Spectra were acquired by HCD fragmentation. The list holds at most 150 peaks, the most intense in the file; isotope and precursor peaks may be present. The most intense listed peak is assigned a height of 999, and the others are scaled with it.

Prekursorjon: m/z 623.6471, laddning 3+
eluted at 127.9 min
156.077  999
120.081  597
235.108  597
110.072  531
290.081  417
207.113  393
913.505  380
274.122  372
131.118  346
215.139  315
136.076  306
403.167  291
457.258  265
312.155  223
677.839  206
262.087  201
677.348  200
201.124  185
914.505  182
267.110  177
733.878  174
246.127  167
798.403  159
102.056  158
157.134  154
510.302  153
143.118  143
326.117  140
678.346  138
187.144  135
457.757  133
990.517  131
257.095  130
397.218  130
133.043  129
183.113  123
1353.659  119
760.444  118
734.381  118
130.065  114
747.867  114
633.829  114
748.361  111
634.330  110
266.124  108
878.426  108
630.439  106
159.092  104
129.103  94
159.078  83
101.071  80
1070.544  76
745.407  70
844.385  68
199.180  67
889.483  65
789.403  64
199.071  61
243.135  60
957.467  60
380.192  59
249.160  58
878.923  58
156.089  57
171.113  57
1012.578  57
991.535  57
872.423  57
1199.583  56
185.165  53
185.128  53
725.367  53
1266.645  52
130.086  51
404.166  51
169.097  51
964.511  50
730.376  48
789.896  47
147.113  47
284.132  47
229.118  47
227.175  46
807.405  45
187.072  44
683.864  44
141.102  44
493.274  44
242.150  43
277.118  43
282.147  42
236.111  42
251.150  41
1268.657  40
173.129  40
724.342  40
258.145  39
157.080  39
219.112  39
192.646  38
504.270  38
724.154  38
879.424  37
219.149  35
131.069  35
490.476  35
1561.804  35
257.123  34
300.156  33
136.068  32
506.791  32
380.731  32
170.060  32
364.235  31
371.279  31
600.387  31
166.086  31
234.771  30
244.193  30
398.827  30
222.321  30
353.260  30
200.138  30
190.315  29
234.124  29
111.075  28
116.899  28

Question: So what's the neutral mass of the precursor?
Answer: M = (m/z − 1.00728) × 3 = 1867.919 Da.

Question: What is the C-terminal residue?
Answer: Residue: histidine (H).

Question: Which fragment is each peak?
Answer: y1+ = 156.077, immonium F = 120.081, immonium H = 110.072, b2+ = 274.122, b3+ = 403.167, y11++ = 677.348, y2-NH3+ = 267.110, y12++ = 733.878, a2+ = 246.127, y13++ = 798.403, immonium E = 102.056, y4+ = 510.302, y8+ = 990.517, y3+ = 397.218, immonium C(cam) = 133.043, y11+ = 1353.659, y6+ = 760.444, y12++ 13C = 734.381, y10++ = 633.829, y10++ 13C = 634.330, y2-H2O+ = 266.124, y14++ = 878.426, immonium Q = 101.071, y7+ = 889.483, y13-H2O++ = 789.403, y3-NH3+ = 380.192, y14++ 13C = 878.923, y12-NH3++ = 725.367, y10+ = 1266.645, b3+ 13C = 404.166, y2+ = 284.132, y4-NH3+ = 493.274, y1+ 13C = 157.080, y14++ 13C2 = 879.424, y6++ = 380.731, int HIL = 364.235, immonium H 13C = 111.075

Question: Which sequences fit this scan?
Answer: {"IC[Carbamidomethyl]ELSFETEHILLQH": "99%"}